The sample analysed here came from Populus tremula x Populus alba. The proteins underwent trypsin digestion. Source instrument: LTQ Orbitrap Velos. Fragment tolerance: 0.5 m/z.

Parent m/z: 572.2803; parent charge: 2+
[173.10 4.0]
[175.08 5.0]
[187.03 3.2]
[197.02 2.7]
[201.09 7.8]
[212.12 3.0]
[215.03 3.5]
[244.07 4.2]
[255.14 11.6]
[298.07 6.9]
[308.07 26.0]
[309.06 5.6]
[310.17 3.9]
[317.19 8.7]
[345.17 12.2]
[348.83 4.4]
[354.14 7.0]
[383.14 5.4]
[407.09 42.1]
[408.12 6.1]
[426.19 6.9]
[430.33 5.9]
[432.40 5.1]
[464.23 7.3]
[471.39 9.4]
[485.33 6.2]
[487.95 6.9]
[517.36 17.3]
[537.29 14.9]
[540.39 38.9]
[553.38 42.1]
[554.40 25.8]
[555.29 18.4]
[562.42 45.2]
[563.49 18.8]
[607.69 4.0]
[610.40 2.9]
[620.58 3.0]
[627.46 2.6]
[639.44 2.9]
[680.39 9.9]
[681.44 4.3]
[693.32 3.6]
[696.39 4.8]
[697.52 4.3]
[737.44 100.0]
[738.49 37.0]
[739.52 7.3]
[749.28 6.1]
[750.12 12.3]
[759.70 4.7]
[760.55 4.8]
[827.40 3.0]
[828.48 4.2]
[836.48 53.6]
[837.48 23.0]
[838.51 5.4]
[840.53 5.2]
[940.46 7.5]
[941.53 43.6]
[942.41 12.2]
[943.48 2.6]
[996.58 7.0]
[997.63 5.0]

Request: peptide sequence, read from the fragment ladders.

The precursor, m/z 572.2803 with charge state 2+, has neutral mass 1142.546 Da.

y fragments, read from the C-terminus, starting with one water and one proton (19.018):
y? 317.19: +298.17 = residues left unassigned
y? 430.33: +113.14 = L/I
y? 517.36: +87.03 = S
y? 680.39: +163.03 = Y
y? 737.44: +57.05 = G
y? 836.48: +99.04 = V
y? 996.58: +160.10 = C(+57.02)
MH+ exceeds the last y ion by 146.97, corresponding to tentatively F, or M(+15.99)

The b ions, taken from the N-terminus, build up from a proton (1.007):
b2 308.07: +307.06 = a gap consistent with C(+57.02) + F, or C(+57.02) + M(+15.99)
b3 407.09: +99.02 = V
b4 464.23: +57.14 = G
b? 827.40: +363.17 = residues left unassigned
Final b -> MH+ less water: 298.14 = residues left unassigned

Partial sequence: [146.97]C[Carbamidomethyl]VGYSL[298.17]. I and L are not distinguished.

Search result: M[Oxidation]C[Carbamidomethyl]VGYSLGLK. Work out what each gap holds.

The gap of 146.97 is M[Oxidation], calculated 147.035.
The gap of 298.17 is GLK, calculated 298.200.
Whole peptide: calculated 1142.546 Da, measured 1142.546.

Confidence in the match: 0.99
Peak assignments:
308.07 → b(2)
317.19 → y(3)
407.09 → b(3)
408.12 → b(3) 13C
430.33 → y(4)
464.23 → b(4)
517.36 → y(5)
680.39 → y(6)
681.44 → y(6) 13C
737.44 → y(7)
738.49 → y(7) 13C
827.40 → b(7)
836.48 → y(8)
837.48 → y(8) 13C
996.58 → y(9)
997.63 → y(9) 13C